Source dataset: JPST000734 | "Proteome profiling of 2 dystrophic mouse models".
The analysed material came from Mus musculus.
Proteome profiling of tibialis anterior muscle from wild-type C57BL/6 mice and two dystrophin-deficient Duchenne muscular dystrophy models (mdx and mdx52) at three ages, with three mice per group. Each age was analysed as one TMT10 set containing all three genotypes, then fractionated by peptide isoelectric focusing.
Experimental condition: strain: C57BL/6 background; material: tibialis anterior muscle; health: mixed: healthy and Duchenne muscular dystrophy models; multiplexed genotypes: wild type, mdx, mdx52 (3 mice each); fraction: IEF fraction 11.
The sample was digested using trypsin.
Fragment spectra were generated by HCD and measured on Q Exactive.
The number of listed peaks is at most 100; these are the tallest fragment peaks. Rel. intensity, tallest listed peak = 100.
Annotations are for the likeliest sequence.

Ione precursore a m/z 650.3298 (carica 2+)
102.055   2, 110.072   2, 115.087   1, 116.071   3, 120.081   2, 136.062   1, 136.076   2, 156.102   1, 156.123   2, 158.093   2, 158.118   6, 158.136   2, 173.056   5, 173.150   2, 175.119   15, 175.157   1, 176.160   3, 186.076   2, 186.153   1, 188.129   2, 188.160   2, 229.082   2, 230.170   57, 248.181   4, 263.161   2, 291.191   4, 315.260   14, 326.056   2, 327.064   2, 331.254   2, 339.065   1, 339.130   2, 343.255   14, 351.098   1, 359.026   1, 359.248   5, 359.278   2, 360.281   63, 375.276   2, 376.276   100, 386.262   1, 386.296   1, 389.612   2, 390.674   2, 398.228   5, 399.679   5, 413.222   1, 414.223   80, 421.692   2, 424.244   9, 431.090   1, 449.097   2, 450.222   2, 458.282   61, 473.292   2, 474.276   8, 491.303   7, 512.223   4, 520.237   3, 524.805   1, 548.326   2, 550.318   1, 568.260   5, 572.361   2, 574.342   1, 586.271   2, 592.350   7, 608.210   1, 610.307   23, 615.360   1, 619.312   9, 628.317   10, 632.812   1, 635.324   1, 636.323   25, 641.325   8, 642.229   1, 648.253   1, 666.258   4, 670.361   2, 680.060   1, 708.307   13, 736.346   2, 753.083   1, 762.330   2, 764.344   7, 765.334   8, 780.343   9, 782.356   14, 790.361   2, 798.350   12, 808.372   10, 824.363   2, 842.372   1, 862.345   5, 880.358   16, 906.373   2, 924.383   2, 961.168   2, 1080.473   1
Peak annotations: {"376.276": "y1", "491.303": "y2", "592.350": "y3", "842.372": "y5", "421.692": "y5^2", "343.255": "b1", "458.282": "b2", "708.307": "b4", "924.383": "b6", "359.248": "y1-NH3", "473.292": "y2-H2O", "474.276": "y2-NH3", "574.342": "y3-H2O", "824.363": "y5-H2O", "906.373": "b6-H2O", "315.260": "a1", "641.325": "parent-H2O^2", "230.170": "whole tag"}
Putative IDs:
- (+229.16)-LDPDTDK(+229.16) with a calcium ion in place of two protons (+37.947 Da) (unlocalised): 90%
Protein match: Titin (Ttn, A2ASS6)
Residues: 15711-15717